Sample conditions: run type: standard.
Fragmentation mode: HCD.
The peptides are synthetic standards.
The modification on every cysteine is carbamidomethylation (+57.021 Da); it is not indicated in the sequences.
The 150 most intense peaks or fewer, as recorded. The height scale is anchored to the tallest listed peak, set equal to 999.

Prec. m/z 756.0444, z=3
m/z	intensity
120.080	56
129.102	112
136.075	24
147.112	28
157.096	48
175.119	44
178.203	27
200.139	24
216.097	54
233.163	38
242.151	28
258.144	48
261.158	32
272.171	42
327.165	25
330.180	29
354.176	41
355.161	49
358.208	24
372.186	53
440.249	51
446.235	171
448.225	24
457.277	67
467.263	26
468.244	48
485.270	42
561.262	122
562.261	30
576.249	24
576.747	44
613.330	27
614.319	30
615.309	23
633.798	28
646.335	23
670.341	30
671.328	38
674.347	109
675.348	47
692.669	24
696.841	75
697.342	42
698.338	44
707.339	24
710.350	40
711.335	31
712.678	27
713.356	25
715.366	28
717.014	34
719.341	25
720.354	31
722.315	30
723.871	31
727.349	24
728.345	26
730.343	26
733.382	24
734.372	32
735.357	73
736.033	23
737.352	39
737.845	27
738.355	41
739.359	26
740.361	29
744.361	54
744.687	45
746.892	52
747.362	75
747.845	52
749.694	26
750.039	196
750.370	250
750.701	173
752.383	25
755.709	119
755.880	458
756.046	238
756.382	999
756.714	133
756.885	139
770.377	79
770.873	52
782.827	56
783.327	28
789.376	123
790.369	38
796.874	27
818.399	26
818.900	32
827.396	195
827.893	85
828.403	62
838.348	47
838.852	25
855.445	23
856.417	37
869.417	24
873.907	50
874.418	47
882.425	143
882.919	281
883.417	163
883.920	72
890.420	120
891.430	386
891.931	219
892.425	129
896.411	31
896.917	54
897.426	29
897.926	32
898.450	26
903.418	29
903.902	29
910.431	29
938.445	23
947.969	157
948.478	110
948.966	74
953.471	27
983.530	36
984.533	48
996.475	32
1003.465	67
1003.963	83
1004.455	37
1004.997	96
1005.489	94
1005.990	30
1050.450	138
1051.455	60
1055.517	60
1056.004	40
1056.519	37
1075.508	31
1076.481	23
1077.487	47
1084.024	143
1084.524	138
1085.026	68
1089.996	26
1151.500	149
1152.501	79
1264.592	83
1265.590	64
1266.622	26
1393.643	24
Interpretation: VGTNIQNFKLTCTDLDSSPR (confidence 99%)
Modified residues: only the fixed ones; Formula: C95H156N28O34S; Precursor mass error: +2.4 ppm; Intensity explained: 55%; Cleavages seen: 18 of 19
Peak identities:
y1 175.119
y2 272.171
y4 446.235
y5 561.262
y6 674.347
y7 789.376
y8 890.420
y9 1050.450
y10 1151.500
y10++ 576.249
y11 1264.592
y12++ 696.841
y13++ 770.377
y14++ 827.396
y15++ 891.430
y16++ 947.969
y17++ 1004.997
y18++ 1055.517
y19++ 1084.024
b2 157.096
b3 258.144
b4 372.186
b5 485.270
b6 613.330
y14-H2O++ 818.399
y15-H2O++ 882.425
y15-NH3++ 882.919
y17-NH3++ 996.475
y19-NH3++ 1075.508
b4-H2O 354.176
b4-NH3 355.161
b5-H2O 467.263
b5-NH3 468.244
b7-NH3 710.350
b9-H2O 984.533
a2 129.102
a5 457.277
prec-H2O+++ 750.039
prec+++ 756.046
internal-TN 216.097
internal-IQ 242.151
imm(F) 120.080
y5 isotope 562.261
y6 isotope 675.348
y12++ isotope 697.342
prec-H2O+++ isotope 750.370
prec-H2O+++ 2nd isotope 750.701
y13++ isotope 770.873
y14-H2O++ isotope 818.900
y14++ isotope 827.893
y15-NH3++ isotope 883.417
y15-NH3++ 2nd isotope 883.920
y15++ isotope 891.931
y15++ 2nd isotope 892.425
y16++ isotope 948.478
y9 isotope 1051.455
y19++ isotope 1084.524
y19++ 2nd isotope 1085.026
y10 isotope 1152.501
y11 isotope 1265.590